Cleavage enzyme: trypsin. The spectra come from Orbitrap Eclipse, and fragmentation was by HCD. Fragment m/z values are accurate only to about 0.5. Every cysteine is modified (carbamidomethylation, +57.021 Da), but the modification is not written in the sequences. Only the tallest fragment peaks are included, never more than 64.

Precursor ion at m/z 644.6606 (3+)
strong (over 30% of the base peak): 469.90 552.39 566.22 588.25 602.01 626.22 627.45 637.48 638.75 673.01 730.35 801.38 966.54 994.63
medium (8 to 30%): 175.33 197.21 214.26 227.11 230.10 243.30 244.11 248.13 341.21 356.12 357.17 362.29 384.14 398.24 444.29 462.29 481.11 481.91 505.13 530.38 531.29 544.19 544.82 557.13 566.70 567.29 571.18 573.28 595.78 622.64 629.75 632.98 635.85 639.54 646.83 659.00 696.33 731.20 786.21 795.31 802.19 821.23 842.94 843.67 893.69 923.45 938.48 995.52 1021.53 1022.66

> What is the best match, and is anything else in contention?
{"GRPQQEVQAHAAAPENTK": "almost certain"}

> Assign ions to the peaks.
214.26 is b2, 230.10 is y2-18, 248.13 is y2, 362.29 is y3, 398.24 is b7^2, 462.29 is b8^2, 469.90 is y9^2, 566.22 is b10^2, 588.25 is y5, 602.01 is b11^2, 637.48 is b12^2, 638.75 is p-18^3, 673.01 is b13^2, 696.33 is b6, 730.35 is y7, 731.20 is y7+i, 786.21 is b15^2, 795.31 is b7, 801.38 is y8, 802.19 is y8+i, 842.94 is b16^2, 893.69 is b17^2, 923.45 is b8, 938.48 is y9, 994.63 is b9, 995.52 is b9+i

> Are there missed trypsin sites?
Missed cleavages: none.

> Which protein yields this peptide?
DLG associated protein 5 (Dlgap5, A0A0R4J0G7), residues 565 to 582.

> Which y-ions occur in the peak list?
y2, y3, y5, y7, y8 and y9.